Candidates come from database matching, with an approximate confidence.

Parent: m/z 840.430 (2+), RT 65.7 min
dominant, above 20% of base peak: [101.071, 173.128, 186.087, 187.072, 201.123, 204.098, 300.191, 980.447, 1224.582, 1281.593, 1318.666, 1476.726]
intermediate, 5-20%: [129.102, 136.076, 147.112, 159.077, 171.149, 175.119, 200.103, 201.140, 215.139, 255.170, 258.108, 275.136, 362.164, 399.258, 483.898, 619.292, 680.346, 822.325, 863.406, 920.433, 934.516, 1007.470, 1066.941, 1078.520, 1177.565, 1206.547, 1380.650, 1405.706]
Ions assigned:
Q immonium	101.071
int. AS	159.077
a2	173.128
y2-H2O	186.087
y2-NH3	187.072
int. QA	200.103
b2	201.123
y2	204.098
y3-NH3	258.108
y3	275.136
b3	300.191
y4	362.164
b4	399.258
b9	934.516
y11	980.447
y13-H2O	1206.547
y13	1224.582
y14	1281.593
b14	1318.666
y15	1380.650
b15	1405.706
Candidate peptides:
1) SIVVGPFPHGGQAASAQG (prob. 99%)
Mods: none
Elemental formula: C74H114N22O23
Explained intensity: 74%
Cleavages seen: 9 of 17

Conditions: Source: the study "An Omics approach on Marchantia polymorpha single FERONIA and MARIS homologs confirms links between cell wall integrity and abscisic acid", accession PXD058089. This sample is of Marchantia polymorpha origin. The sample: run type: fraction series; material: thallus with rhizoids; pooled conditions: Tak-1, Tak-2, Mpfer-1, Mpmri-1; extract: strong cation exchange fractionation; fraction: SCX fraction 7. Enzyme used for proteolysis: trypsin. Tandem mass spectra were obtained on Q Exactive Plus by means of HCD fragmentation.